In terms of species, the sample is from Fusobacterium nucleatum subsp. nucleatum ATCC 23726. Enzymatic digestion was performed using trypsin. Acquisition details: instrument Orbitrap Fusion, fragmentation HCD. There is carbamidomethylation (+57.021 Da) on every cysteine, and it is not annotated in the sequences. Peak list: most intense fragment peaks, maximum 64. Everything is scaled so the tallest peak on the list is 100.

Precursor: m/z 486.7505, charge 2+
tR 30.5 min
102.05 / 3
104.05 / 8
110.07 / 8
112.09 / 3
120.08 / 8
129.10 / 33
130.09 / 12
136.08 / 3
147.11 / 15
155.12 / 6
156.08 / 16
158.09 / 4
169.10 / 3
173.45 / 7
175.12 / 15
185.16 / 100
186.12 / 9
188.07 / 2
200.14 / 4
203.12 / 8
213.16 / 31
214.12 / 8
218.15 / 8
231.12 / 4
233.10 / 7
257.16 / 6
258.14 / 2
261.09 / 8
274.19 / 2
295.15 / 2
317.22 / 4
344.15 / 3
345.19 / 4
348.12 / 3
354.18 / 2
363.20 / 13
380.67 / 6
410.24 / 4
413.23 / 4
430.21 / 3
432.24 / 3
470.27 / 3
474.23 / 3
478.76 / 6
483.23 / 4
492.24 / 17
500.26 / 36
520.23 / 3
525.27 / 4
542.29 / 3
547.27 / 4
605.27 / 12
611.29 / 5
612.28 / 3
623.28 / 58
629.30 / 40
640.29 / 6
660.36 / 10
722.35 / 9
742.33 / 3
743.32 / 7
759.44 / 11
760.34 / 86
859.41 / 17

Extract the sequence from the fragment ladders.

The precursor has m/z 486.7505 and charge 2+, which gives a neutral mass of 971.486 Da.

The y ladder begins at 19.018 (water plus a proton) and is read from the C-terminus:
y1 156.08: +137.06 = H
y3 413.23: +257.15 = perhaps E + K, or R + T (order unknown)
y4 500.26: +87.03 = S
y5 629.30: +129.04 = E
y6 760.34: +131.04 = M
y7 859.41: +99.07 = V
End of the y ladder to MH+: 113.08 = L/I

Combined: LVMES{257.15}H. These steps give only the mass of each gap. I and L are not distinguished.

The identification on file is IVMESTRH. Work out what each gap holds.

The gap of 257.15 is TR, calculated 257.149.
The peptide's calculated mass is 971.486 Da.

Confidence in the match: 0.99
Ion assignments:
102.05 → Imm-E
104.05 → Imm-M
110.07 → Imm-H
112.09 → Imm-R-NH3
156.08 → y1
185.16 → a2
203.12 → internal VM-CO
213.16 → b2
231.12 → internal VM
233.10 → internal ME-CO
261.09 → internal ME
295.15 → y2-NH3
345.19 → internal STR
348.12 → internal MES
380.67 → y6^2+
413.23 → y3
430.21 → y7^2+
474.23 → internal ESTR
483.23 → y4-NH3
500.26 → y4
611.29 → y5-H2O
612.28 → y5-NH3
629.30 → y5
742.33 → y6-H2O
743.32 → y6-NH3
760.34 → y6
859.41 → y7